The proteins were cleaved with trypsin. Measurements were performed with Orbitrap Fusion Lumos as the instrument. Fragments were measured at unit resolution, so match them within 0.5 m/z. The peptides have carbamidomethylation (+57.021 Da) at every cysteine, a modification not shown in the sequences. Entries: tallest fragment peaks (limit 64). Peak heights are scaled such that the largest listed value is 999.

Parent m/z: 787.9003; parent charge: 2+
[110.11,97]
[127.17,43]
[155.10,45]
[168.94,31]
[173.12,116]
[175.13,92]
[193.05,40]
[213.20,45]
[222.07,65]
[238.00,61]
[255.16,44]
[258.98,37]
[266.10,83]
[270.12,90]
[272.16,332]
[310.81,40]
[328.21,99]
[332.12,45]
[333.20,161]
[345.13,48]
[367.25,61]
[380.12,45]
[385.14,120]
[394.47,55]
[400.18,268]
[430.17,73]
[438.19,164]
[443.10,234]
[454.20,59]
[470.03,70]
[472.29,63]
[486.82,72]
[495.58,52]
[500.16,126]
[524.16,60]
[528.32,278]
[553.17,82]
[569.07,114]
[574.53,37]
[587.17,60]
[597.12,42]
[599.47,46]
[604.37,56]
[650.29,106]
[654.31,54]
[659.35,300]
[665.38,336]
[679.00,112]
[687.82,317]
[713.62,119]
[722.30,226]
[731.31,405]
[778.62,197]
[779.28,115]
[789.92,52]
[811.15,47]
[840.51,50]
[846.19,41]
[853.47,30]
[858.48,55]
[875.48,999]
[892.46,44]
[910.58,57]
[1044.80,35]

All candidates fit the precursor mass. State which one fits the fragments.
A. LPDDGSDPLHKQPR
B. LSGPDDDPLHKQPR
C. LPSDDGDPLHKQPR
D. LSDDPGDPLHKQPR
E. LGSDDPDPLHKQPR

B: LSGPDDDPLHKQPR.

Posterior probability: 0.99
Fragment annotation:
* 175.13 = y1
* 272.16 = y2
* 400.18 = y3
* 528.32 = y4
* 665.38 = y5
* 875.48 = y7
* 438.19 = y7^2+
* 553.17 = y9^2+
* 659.35 = y11^2+
* 687.82 = y12^2+
* 731.31 = y13^2+
* 255.16 = y2-NH3
* 858.48 = y7-NH3
* 650.29 = y11-H2O^2+
* 679.00 = y12-H2O^2+
* 722.30 = y13-H2O^2+
* 892.46 = b9-H2O
* 173.12 = a2
* 110.11 = imm(H)